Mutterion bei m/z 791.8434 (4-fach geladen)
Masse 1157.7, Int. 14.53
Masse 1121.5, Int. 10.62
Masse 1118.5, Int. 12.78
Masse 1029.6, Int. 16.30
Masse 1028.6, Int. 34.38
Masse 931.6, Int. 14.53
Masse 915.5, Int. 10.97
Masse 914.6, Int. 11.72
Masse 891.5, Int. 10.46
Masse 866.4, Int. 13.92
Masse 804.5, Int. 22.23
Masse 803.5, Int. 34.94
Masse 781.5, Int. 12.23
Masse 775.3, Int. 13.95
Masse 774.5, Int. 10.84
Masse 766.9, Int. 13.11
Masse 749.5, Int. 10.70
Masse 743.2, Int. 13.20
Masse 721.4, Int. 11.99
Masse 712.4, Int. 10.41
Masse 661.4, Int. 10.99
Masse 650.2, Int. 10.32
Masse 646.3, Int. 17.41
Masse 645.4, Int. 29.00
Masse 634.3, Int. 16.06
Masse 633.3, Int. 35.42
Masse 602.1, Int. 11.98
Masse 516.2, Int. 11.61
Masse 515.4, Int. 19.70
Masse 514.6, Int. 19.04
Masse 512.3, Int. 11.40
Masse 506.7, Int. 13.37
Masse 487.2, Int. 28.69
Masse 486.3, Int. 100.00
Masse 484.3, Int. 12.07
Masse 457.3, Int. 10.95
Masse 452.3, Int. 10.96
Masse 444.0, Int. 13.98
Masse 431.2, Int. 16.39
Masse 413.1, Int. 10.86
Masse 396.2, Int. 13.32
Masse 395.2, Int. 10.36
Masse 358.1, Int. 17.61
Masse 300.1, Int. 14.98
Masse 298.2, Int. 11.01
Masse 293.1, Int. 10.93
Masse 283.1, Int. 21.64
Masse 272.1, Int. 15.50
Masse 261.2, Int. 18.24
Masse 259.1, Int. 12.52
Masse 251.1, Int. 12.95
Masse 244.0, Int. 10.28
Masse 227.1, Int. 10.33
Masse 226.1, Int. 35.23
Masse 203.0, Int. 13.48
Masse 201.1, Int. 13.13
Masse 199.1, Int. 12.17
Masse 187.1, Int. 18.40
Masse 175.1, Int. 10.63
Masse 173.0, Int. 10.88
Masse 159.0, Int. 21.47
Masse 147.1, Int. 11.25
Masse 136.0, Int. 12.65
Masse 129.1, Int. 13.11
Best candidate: GELEHS[+79.9663]QQEEDGEEAMVGTPQGLFPQGGK
Est. probability: 70%
Other candidates: GELEHSQQEEDGEEAMVGT[+79.9663]PQGLFPQGGK, probability 25%
The peaks do not settle the modification site.
Protein's organism: Mus musculus
Measured neutral mass: 3163.344 Da
Labelled peaks, taking the likeliest candidate: y1-H2O (129.1); y1 (147.1); a2 (159.0); b2 (187.1); y3 (261.2); a3 (272.1); b3 (300.1); b7++ (431.2); y5 (486.3); y5 iso1 (487.2); y6 (633.3); y6 iso1 (634.3); b12-H3PO4++ (661.4); y8 (803.5); y8 iso1 (804.5); b16-H3PO4++ or b8-H3PO4 (891.5); y9 (931.6); y10 (1028.6); y10 iso1 (1029.6); b9 (1118.5)

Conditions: The sample originates from Mus musculus. Instrument = Orbitrap Fusion Lumos. Fragment masses are of low resolution, good to about 0.5 m/z.